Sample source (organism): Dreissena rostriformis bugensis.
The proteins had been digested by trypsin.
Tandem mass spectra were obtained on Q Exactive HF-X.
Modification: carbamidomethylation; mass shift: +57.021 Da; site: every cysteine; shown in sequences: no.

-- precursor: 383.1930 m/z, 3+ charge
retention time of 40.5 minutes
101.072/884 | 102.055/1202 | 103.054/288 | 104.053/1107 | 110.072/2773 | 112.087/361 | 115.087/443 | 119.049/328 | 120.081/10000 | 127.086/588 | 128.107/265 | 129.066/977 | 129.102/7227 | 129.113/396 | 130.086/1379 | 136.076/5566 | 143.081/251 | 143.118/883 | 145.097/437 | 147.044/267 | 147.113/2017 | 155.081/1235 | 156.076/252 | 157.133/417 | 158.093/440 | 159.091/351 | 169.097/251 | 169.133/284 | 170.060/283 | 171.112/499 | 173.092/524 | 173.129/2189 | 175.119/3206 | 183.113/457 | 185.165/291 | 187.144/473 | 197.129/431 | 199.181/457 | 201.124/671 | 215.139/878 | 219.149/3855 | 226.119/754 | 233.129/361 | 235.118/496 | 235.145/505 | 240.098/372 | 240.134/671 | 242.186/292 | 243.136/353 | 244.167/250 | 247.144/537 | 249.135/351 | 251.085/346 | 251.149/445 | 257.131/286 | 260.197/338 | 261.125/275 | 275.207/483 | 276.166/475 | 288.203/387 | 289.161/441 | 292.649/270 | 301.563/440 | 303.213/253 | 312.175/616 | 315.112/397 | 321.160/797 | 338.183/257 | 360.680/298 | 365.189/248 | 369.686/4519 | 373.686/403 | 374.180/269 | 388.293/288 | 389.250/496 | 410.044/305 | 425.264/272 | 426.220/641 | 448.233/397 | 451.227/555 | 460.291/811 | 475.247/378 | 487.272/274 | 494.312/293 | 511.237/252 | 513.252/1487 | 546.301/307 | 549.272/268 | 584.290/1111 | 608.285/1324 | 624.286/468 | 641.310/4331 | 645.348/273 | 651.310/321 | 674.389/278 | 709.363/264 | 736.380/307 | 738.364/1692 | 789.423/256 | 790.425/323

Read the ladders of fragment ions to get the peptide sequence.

The precursor m/z of 383.1930 at charge 3+ translates to a neutral mass of 1146.557 Da.

y ladder as read from the C-terminus, with water plus a proton (19.018) as the base:
y1 175.119: +156.101 = R
y2 289.161: +114.042 = N
y3 426.220: +137.059 = H
y4 513.252: +87.032 = S
y5 584.290: +71.038 = A
y6 641.310: +57.020 = G
y7 738.364: +97.054 = P
From: last y ion; to: whole peptide (MH+); difference: 409.20 = a stretch that the mass alone does not identify

Sequence with mass gaps: <gap 409.20>PGASHNR.

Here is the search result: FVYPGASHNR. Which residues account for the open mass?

409.20 Da is FVY, whose residues add up to 409.200.
Whole peptide: calculated 1146.557 Da, measured 1146.557.

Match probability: 99%
Fragment ions: 101.072 internal-GA-CO | 110.072 imm(H) | 112.087 imm(R-NH3) | 120.081 imm(F) | 127.086 internal-PG-CO | 129.066 internal-GA | 129.113 imm(R) | 136.076 imm(Y) | 155.081 internal-PG | 158.093 y1-NH3 | 175.119 y1 | 219.149 a2 | 226.119 internal-PGA | 233.129 internal-YP-CO | 247.144 b2 | 257.131 y4^2 | 261.125 internal-YP | 289.161 y2 | 292.649 y5^2 | 321.160 y6^2 | 360.680 y7-H2O^2 | 369.686 y7^2 | 426.220 y3 | 513.252 y4 | 584.290 y5 | 624.286 y6-NH3 | 641.310 y6 | 738.364 y7